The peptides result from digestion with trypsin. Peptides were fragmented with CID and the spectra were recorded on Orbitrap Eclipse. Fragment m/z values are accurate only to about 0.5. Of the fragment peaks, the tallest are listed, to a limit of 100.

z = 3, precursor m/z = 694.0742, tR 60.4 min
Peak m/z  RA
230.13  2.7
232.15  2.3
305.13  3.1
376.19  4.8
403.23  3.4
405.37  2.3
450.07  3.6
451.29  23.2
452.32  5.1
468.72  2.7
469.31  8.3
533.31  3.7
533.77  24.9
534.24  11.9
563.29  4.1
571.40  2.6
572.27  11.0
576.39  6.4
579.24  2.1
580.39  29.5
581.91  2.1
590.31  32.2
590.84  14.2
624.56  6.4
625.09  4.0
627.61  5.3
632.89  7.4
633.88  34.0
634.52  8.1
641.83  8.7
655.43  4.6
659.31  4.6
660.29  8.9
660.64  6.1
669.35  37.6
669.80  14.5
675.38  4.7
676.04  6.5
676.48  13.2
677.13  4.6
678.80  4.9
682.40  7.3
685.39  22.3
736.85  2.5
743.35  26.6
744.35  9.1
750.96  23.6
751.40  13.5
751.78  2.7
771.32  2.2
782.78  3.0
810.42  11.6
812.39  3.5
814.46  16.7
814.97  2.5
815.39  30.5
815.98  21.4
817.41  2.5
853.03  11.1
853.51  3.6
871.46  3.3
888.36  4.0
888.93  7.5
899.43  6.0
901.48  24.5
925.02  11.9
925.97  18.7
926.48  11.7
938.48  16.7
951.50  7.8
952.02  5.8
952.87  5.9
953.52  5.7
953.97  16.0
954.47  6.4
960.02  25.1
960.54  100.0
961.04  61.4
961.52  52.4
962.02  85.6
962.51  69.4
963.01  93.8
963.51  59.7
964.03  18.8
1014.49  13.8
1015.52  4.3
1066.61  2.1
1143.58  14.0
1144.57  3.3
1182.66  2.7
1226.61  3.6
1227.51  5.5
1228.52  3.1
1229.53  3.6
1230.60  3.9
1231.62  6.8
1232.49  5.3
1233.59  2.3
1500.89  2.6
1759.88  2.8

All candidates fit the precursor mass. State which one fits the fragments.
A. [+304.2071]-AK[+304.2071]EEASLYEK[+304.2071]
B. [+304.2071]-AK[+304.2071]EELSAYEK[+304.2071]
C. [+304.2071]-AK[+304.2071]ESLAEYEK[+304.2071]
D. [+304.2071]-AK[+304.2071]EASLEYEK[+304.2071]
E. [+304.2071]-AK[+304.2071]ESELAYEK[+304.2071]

Selected: B, [+304.2071]-AK[+304.2071]EELSAYEK[+304.2071]. Count the b and y ions that match: 15 for A, 19 for B, 12 for C, 12 for D and 14 for E.

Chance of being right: 99%
Peak identities: 451.29: y1; 580.39: y2; 743.35: y3; 814.46: y4; 901.48: y5; 1014.49: y6; 1143.58: y7; 572.27: y7^2+; 853.03: y9^2+; 376.19: b1; 469.31: b3^2+; 1066.61: b4; 533.77: b4^2+; 590.31: b5^2+; 633.88: b6^2+; 669.35: b7^2+; 1500.89: b8; 750.96: b8^2+; 815.39: b9^2+; 660.29: b7-H2O^2+; 452.32: y1 isotope; 744.35: y3 isotope; 1015.52: y6 isotope; 1144.57: y7 isotope